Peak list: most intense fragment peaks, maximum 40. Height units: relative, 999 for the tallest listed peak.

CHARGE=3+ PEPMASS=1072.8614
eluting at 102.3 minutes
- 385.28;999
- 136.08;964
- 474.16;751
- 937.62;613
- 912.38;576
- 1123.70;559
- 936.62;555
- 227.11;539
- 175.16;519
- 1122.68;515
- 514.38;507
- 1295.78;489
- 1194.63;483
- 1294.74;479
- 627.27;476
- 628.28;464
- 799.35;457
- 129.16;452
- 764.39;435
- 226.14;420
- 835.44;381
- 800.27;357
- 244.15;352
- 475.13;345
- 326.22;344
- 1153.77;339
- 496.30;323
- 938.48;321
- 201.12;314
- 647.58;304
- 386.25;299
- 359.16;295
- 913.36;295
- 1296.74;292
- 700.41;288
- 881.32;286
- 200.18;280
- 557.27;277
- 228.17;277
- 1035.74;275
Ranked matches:
1. DKDDPEVIGYLEAENAYTASVTAHLEPLR - 99%
Mods: none; Bonds covered: 16 of 28; Protein's organism: Mycolicibacterium smegmatis; Observed mass: 3215.562 Da; Order taken from the database: D1-K2, P5-E6, G9-Y17, T18-A19, P27-L28
Peaks accounted for: 136.08 is Imm-Y | 175.16 is y1 | 226.14 is b2-H2O | 227.11 is b2-NH3 | 244.15 is b2 | 359.16 is b3 | 385.28 is y3 | 386.25 is y3 isotope | 474.16 is b4 | 514.38 is y4 | 627.27 is y5 | 700.41 is b6 | 764.39 is y6 | 799.35 is b7 | 835.44 is y7 | 912.38 is b8 | 913.36 is b8 isotope | 936.62 is y8 | 1035.74 is y9 | 1122.68 is y10 | 1294.74 is y12 | 1295.78 is b24^2+

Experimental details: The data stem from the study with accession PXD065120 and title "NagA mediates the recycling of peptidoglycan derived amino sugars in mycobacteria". Taxon: Mycolicibacterium smegmatis. Cells grown in 7H9 to OD600 0.8, lysed by lysozyme, bead-beating and sonication; proteins run briefly on SDS-PAGE, in-gel trypsin digestion; nanoLC on Orbitrap Fusion, HCD, label-free. Recorded for this sample: material: whole cells; medium: Middlebrook 7H9; time: mid-exponential phase (OD600 0.8); genotype: nagA deletion mutant. Enzymatic digestion was performed using trypsin. Spectra were acquired on Orbitrap Fusion. Fragments were measured at unit resolution, so match them within 0.5 m/z.